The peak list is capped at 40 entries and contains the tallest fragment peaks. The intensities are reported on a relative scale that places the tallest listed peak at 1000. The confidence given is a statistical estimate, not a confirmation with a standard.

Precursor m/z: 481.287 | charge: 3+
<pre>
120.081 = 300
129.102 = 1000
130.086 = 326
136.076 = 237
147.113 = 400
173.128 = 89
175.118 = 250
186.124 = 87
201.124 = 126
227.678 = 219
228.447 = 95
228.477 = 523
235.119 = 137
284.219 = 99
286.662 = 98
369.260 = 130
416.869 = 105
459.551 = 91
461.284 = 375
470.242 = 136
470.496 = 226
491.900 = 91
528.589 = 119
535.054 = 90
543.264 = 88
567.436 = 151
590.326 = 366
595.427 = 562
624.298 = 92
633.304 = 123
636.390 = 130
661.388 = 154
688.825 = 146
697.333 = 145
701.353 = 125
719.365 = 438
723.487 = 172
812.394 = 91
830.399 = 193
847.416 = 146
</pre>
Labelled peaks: y(1)+ +K at 147.113; y(4)+ +GTR at 461.284; y(5)+ +E at 590.326; y(6)+ +E at 719.365; y(7)+ +Q at 847.416; b(3)+ +LRV at 369.260; b(5)+ +LL at 595.427; b(6)+ +Q at 723.487; y(1)-H2O+ at 129.102; y(1)-NH3+ at 130.086; y(5)-H2O++ at 286.662; y(6)-H2O+ at 701.353; y(7)-NH3+ at 830.399; a(5)+ at 567.436
Ranked matches:
  LRVLLQEEGTRK (confidence 99%)
Mods: none
Molecular formula: C62H112N20O19
Calculated mass: 1440.8413 Da
Share of listed intensity explained: 53%
Protein match: Desmoplakin (DSP, P15924)
Species: Homo sapiens
Observed mass: 1440.839 Da
Order not fixed by the main ion series: L1-V3, G9-R11

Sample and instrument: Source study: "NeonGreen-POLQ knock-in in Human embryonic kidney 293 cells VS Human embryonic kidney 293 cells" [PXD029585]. The sample originates from Homo sapiens. Recorded for this sample: strain: HEK-293T; material: nuclear extract; extract: mNeonGreen-Trap immunoprecipitation. Protease: trypsin. Instrument = Orbitrap Exploris 480; fragmentation = HCD.